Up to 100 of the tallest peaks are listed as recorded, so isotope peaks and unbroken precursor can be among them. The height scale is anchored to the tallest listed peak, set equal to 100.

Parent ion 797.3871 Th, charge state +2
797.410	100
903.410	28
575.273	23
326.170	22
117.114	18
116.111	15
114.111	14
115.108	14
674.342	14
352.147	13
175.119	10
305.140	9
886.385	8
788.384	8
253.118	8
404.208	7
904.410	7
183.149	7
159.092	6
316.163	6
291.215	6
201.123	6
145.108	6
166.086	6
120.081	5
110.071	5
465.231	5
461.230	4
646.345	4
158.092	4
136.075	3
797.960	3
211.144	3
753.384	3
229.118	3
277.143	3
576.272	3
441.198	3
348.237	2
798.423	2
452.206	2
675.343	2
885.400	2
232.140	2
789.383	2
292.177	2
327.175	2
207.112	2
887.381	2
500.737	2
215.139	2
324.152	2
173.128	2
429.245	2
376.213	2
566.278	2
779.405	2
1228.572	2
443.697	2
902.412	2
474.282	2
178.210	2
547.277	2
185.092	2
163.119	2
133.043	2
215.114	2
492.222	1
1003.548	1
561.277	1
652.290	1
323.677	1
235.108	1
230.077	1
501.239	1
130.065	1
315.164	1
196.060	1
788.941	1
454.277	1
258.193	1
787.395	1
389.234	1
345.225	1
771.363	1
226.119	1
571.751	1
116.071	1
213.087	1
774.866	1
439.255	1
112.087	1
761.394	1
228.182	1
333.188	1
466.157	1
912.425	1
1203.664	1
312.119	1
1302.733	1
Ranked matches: {"[iTRAQ4plex]-C[Carbamidomethyl]VGNVNDPIDLSF": "99%"}
Mods: an iTRAQ 4-plex tag on the N-terminus and carbamidomethylation on C1
Calculated monoisotopic mass: 1592.7626 Da
Error: -1.9 ppm
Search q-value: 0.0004
Peptide ends: one end was not made by the enzyme
What each peak is:
| m/z | ion |
|---|---|
| 114.111 | reporter ion |
| 115.108 | reporter ion |
| 116.111 | reporter ion |
| 117.114 | reporter ion |
| 120.081 | imm(F) |
| 133.043 | imm(C(cam)) |
| 145.108 | tag ion |
| 166.086 | y1 |
| 235.108 | y2-H2O |
| 253.118 | y2 |
| 277.143 | a1 |
| 305.140 | b1 |
| 326.170 | DPI internal |
| 327.175 | DPI internal isotope |
| 376.213 | a2 |
| 404.208 | b2 |
| 439.255 | PIDL internal |
| 441.198 | DPID internal |
| 461.230 | b3 |
| 547.277 | a4 |
| 575.273 | b4 |
| 576.272 | b4 isotope |
| 646.345 | a5 |
| 674.342 | b5 |
| 675.343 | b5 isotope |
| 771.363 | b6-NH3 |
| 788.384 | b6 |
| 789.383 | b6 isotope |
| 885.400 | b7-H2O |
| 886.385 | b7-NH3 |
| 887.381 | b7-NH3 isotope |
| 903.410 | b7 |
| 904.410 | b7 isotope |
| 1228.572 | b10 |

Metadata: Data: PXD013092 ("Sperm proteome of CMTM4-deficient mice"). The biological source of the sample is Mus musculus. Sample details: material: sperm; itraq mix: Cmtm4 knockout and wild type. Enzyme: trypsin. Acquisition instrument: Q Exactive.